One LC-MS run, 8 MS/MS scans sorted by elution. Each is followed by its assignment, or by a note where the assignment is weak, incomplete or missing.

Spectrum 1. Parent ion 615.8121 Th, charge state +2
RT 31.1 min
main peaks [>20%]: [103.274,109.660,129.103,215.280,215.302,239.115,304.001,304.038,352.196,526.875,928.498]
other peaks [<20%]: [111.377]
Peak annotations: 239.115: b2 +TH, 352.196: b3 +I, 129.103: y1-H2O
Proposed peptides:
* THIAQM(+15.99)VESAK | toss-up, 60%
* anything else | toss-up, 40%

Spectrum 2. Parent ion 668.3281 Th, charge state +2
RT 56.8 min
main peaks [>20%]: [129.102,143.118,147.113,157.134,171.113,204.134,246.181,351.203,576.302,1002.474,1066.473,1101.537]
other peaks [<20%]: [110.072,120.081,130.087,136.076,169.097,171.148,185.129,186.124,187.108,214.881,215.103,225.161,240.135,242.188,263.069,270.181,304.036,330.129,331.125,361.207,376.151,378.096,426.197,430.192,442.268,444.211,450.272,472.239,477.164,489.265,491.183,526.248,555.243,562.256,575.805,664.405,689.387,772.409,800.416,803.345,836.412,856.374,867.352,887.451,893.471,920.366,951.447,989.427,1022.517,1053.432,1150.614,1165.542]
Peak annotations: 147.113: y1 +K, 246.181: y2 +V, 361.207: y3 +D, 489.265: y4 +Q, 576.302: y5 +S, 689.387: y6 +I, 836.412: y7 +M(+15.99), 951.447: y8 +D, 1066.473: y9 +D, 1165.542: y10 +V, 171.113: b2 +AV, 270.181: b3 +V, 129.102: y1-H2O, 130.087: y1-NH3, 472.239: y4-NH3, 887.451: y8-CH4SO, 1002.474: y9-CH4SO, 1101.537: y10-CH4SO, 143.118: a2, 242.188: a3, 187.108: int. VD-CO, 215.103: int. VD, 263.069: int. DM(+15.99), 330.129: int. VDD, 331.125: int. SQD, 376.151: int. DM(+15.99)I, 378.096: int. DDM(+15.99), 430.192: int. SQDV, 444.211: int. ISQD, 477.164: int. VDDM(+15.99), 491.183: int. DDM(+15.99)I
Proposed peptides:
* AVVDDM(+15.99)ISQDVK | near certain, 99%
Molecular formula: C55H94N14O22S | Mass error: +2.1 ppm | Bond coverage: 10 of 11 | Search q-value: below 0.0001
Looks chimeric with: ALKENDTIVFGK, 2+, precursor 667.87. Ions: 185.129: b2, 204.134: y2, 351.203: y3, 442.268: b4, 450.272: y4, 664.405: y6, 893.471: y8, 1022.517: y9, 1150.614: y10

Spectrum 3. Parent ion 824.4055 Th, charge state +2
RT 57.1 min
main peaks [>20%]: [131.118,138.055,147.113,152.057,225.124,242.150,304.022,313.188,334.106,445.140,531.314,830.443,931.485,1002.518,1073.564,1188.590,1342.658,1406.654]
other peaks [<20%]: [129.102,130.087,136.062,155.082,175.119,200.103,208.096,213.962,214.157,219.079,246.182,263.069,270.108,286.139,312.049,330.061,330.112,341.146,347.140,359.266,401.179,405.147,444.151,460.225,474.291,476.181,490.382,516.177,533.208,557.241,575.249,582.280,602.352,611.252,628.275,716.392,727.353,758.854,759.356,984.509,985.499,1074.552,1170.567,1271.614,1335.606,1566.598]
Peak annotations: 147.113: y1 +K, 246.182: y2 +V, 359.266: y3 +L, 474.291: y4 +D, 531.314: y5 +G, 602.352: y6 +A, 716.392: y7 +N, 830.443: y8 +N, 931.485: y9 +T, 1002.518: y10 +A, 1073.564: y11 +A, 1188.590: y12 +D, 1335.606: y13 +M(+15.99), 1406.654: y14 +A, 242.150: b2 +IQ, 313.188: b3 +A, 460.225: b4 +M(+15.99), 575.249: b5 +D, 129.102: y1-H2O, 130.087: y1-NH3, 984.509: y10-H2O, 985.499: y10-NH3, 1170.567: y12-H2O, 1342.658: y14-CH4SO, 758.854: y15-H2O++, 759.356: y15-NH3++, 225.124: b2-NH3, 557.241: b5-H2O, 628.275: b6-H2O, 214.157: a2, 200.103: int. QA, 219.079: int. AM(+15.99), 263.069: int. M(+15.99)D, 286.139: int. GDL, 334.106: int. AM(+15.99)D, 347.140: int. QAM(+15.99), 401.179: int. ATNN, 405.147: int. AM(+15.99)DA
Proposed peptides:
* IQAM(+15.99)DAATNNAGDLVK | near certain, 99%
Molecular formula: C67H114N20O26S | Mass error: +1.9 ppm | Bond coverage: 14 of 15 | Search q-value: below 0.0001

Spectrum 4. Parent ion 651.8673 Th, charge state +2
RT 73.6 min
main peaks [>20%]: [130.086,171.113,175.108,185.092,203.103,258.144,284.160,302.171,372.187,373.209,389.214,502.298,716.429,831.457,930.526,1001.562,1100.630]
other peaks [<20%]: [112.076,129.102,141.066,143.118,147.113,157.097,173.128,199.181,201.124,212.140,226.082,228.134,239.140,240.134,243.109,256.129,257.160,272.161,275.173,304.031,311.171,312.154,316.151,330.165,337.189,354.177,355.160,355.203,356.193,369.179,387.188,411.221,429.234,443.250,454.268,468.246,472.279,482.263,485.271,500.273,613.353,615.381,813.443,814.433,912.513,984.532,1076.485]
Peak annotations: 147.113: y1 +K, 275.173: y2 +Q, 389.214: y3 +N, 502.298: y4 +I, 615.381: y5 +I, 716.429: y6 +T, 831.457: y7 +D, 930.526: y8 +V, 1001.562: y9 +A, 1100.630: y10 +V, 203.103: b2 +TT, 302.171: b3 +V, 373.209: b4 +A, 472.279: b5 +V, 129.102: y1-H2O, 130.086: y1-NH3, 257.160: y2-H2O, 258.144: y2-NH3, 372.187: y3-NH3, 485.271: y4-NH3, 813.443: y7-H2O, 814.433: y7-NH3, 912.513: y8-H2O, 984.532: y9-NH3, 185.092: b2-H2O, 284.160: b3-H2O, 454.268: b5-H2O, 175.108: a2, 143.118: int. VA-CO, 171.113: int. VA, 173.128: int. TV-CO, 201.124: int. TV, 228.134: int. IN, 243.109: int. NQ, 272.161: int. TVA, 312.154: int. DTI-H2O, 316.151: int. VDT, 330.165: int. DTI, 356.193: int. INQ, 387.188: int. AVDT, 429.234: int. VDTI, 443.250: int. DTII
Proposed peptides:
* TTVAVDTIINQK | near certain, 99%
Molecular formula: C56H99N15O20 | Mass error: +0.7 ppm | Bond coverage: 10 of 11 | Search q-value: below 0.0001

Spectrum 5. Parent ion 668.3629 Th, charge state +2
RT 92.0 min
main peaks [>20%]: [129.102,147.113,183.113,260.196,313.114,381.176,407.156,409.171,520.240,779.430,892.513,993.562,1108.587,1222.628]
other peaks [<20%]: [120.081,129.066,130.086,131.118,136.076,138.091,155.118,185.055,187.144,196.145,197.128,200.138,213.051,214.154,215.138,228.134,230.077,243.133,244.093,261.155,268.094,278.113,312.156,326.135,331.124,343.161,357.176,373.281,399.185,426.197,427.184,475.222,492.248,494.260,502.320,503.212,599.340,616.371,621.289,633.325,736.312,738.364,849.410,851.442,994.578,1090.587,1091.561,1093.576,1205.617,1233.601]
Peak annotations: 147.113: y1 +K, 260.196: y2 +I, 373.281: y3 +I, 502.320: y4 +E, 616.371: y5 +N, 779.430: y6 +Y, 892.513: y7 +I, 993.562: y8 +T, 1108.587: y9 +D, 1222.628: y10 +N, 228.134: b2 +LN, 343.161: b3 +D, 129.102: y1-H2O, 130.086: y1-NH3, 599.340: y5-NH3, 1090.587: y9-H2O, 1091.561: y9-NH3, 326.135: b3-NH3, 426.197: b4-H2O, 427.184: b4-NH3, 200.138: a2, 187.144: int. TI-CO, 197.128: int. TI-H2O, 215.138: int. TI, 230.077: int. ND, 243.133: int. EI, 244.093: int. NE, 278.113: int. YN, 313.114: int. NDT-H2O, 331.124: int. NDT, 357.176: int. NEI, 407.156: int. YNE, 492.248: int. TIYN, 520.240: int. IYNE, 136.076: Y immonium
Proposed peptides:
* LNDTIYNEIIK | near certain, 99%
Molecular formula: C60H98N14O20 | Mass error: +2.3 ppm | Bond coverage: 10 of 10 | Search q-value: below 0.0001

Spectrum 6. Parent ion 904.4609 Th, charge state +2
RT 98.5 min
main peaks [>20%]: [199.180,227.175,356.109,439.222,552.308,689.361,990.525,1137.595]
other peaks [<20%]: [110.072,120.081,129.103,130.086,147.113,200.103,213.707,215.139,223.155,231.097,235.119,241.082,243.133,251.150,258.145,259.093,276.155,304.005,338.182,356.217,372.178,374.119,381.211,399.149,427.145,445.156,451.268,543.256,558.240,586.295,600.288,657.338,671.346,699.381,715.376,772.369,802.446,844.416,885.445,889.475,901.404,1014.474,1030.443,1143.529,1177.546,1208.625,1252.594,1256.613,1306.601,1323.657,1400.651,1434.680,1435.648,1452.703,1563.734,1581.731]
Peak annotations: 147.113: y1 +K, 276.155: y2 +E, 439.222: y3 +Y, 552.308: y4 +I, 689.361: y5 +H, 802.446: y6 +I, 889.475: y7 +S, 990.525: y8 +T, 1137.595: y9 +F, 1208.625: y10 +A, 1323.657: y11 +D, 1452.703: y12 +E, 1581.731: y13 +E, 227.175: b2 +LI, 356.217: b3 +E, 600.288: b5 +ED, 1256.613: b11, 129.103: y1-H2O, 130.086: y1-NH3, 258.145: y2-H2O, 671.346: y5-H2O, 1434.680: y12-H2O, 1563.734: y13-H2O, 199.180: a2, 215.139: int. IE-CO, 223.155: int. IH-CO, 231.097: int. EE-CO, 241.082: int. EE-H2O, 243.133: int. IE, 251.150: int. IH, 259.093: int. EE, 338.182: int. SIH, 356.109: int. EED-H2O, 372.178: int. IEE, 374.119: int. EED, 445.156: int. EEDA, 451.268: int. SIHI, 543.256: int. HIYE, 110.072: H immonium, 120.081: F immonium
Proposed peptides:
* LIEEDAFTSIHIYEK | near certain, 99%
Molecular formula: C83H126N18O27 | Mass error: +1.8 ppm | Bond coverage: 13 of 14 | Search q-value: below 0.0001

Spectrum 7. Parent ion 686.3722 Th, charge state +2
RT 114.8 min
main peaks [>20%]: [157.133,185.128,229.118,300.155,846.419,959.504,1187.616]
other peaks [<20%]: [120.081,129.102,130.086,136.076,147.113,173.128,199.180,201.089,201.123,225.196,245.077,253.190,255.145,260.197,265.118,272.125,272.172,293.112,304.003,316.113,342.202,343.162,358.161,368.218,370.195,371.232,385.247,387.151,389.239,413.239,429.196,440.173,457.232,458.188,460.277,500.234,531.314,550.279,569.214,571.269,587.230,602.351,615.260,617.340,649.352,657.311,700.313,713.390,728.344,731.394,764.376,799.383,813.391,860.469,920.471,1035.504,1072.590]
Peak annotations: 147.113: y1 +K, 260.197: y2 +L, 389.239: y3 +E, 460.277: y4 +A, 531.314: y5 +A, 602.351: y6 +A, 731.394: y7 +E, 846.419: y8 +D, 959.504: y9 +I, 1072.590: y10 +L, 1187.616: y11 +D, 185.128: b2 +AI, 300.155: b3 +D, 413.239: b4 +L, 129.102: y1-H2O, 130.086: y1-NH3, 371.232: y3-H2O, 157.133: a2, 385.247: a4, 201.089: int. EA, 201.123: int. ID-CO, 229.118: int. ID, 245.077: int. DE, 272.125: int. EAA, 316.113: int. DEA, 342.202: int. IDL, 343.162: int. EAAA, 358.161: int. IDE, 387.151: int. DEAA, 429.196: int. IDEA, 457.232: int. DLID
Proposed peptides:
* AIDLIDEAAAELK | near certain, 99%
Molecular formula: C60H102N14O22 | Mass error: +0.4 ppm | Bond coverage: 11 of 12 | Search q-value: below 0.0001

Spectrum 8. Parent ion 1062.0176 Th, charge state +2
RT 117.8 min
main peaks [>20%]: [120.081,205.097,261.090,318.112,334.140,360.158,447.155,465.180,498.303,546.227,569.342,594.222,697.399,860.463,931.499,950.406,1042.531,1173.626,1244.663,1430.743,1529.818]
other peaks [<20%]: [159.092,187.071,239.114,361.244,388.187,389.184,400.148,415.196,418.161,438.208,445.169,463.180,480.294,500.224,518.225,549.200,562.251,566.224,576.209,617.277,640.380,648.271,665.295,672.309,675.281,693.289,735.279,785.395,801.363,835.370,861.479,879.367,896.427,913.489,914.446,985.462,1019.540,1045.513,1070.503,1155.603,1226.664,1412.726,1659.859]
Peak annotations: 361.244: y3 +TLK, 498.303: y4 +H, 569.342: y5 +A, 640.380: y6 +A, 697.399: y7 +G, 860.463: y8 +Y, 931.499: y9 +A, 1173.626: y11 +LE, 1244.663: y12 +A, 1430.743: y13 +W, 1529.818: y14 +V, 205.097: b2 +FG, 334.140: b3 +E, 465.180: b4 +M, 594.222: b5 +E, 693.289: b6 +V, 879.367: b7 +W, 950.406: b8 +A, 480.294: y4-H2O, 913.489: y9-H2O, 1042.531: y10-H2O, 1412.726: y13-H2O, 576.209: b5-H2O, 675.281: b6-H2O, 566.224: a5, 665.295: a6, 187.071: int. GE, 239.114: int. HT, 261.090: int. EM, 318.112: int. GEM, 360.158: int. MEV, 415.196: int. EVW, 447.155: int. GEME, 120.081: F immonium, 159.092: W immonium
Proposed peptides:
* FGEMEVWALEAYGAAHTLK | near certain, 99%
Molecular formula: C98H143N23O28S | Mass error: +0.6 ppm | Bond coverage: 14 of 18 | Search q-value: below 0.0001

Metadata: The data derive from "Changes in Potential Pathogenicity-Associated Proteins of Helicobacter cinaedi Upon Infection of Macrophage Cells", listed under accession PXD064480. Source organism: Helicobacter cinaedi CCUG 18818 = ATCC BAA-847. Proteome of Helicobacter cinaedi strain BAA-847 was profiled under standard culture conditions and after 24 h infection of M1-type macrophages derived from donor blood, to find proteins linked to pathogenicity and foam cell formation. Sample conditions: strain: ATCC BAA-847. Proteins were digested with trypsin. Instrument of acquisition: Q Exactive HF.